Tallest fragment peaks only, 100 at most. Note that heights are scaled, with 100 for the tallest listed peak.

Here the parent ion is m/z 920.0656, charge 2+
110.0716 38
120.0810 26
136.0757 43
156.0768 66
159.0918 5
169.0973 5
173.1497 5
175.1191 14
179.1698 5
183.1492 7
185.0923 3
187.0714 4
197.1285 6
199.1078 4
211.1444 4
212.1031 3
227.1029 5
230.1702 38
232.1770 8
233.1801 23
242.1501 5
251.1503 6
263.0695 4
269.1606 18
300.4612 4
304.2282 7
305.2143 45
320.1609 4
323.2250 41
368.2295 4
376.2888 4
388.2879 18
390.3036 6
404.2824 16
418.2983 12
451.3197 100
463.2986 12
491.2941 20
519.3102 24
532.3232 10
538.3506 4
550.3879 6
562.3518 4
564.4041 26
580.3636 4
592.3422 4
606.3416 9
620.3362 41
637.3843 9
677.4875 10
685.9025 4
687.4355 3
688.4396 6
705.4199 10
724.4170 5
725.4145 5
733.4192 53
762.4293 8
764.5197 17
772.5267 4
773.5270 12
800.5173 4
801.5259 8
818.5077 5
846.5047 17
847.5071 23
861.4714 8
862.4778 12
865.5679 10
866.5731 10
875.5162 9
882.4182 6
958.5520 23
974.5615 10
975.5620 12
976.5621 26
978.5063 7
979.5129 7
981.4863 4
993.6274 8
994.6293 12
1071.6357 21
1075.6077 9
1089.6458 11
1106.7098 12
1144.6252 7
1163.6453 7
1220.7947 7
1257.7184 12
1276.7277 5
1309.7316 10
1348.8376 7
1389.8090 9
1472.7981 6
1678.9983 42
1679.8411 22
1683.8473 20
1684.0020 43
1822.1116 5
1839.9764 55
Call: (tmtpro)-WELIQTSLLK(tmtpro)
Match confidence: very high
Elemental formula: C74[13C]14H145N15[15N]4O22
Theoretical neutral mass: 1838.1163 Da
Mass error: +0.2 ppm
Matched intensity: 32%
Precursor neutral mass: 1838.117 Da
Order taken from the database: none
Annotation:
- 451.3197: y1
- 733.4192: b3
- 305.2143: whole tag
- 620.3362: b2
- 564.4041: y2
- 491.2941: b1
- 846.5047: b4
- 764.5197: y4
- 463.2986: a1
- 1257.7184: b8-H2O
- 1106.7098: y7
- 975.5620: b5 13C
- 866.5731: y5 13C
- 705.4199: a3
- 865.5679: y5
- 677.4875: y3
- 974.5615: b5
- 1075.6077: b6
- 993.6274: y6
- 1144.6252: b7-H2O
- 1348.8376: y9
- 159.0918: imm(W)
- 818.5077: a4
- 592.3422: a2

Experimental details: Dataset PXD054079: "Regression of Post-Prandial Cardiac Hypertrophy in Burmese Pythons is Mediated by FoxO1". Material from Python bivittatus was analysed. Proteins were cut into peptides with trypsin. The mass spectrometer used for acquisition was Q Exactive HF-X. Fragment peaks have been charge-reduced to 1+ wherever their charge could be determined.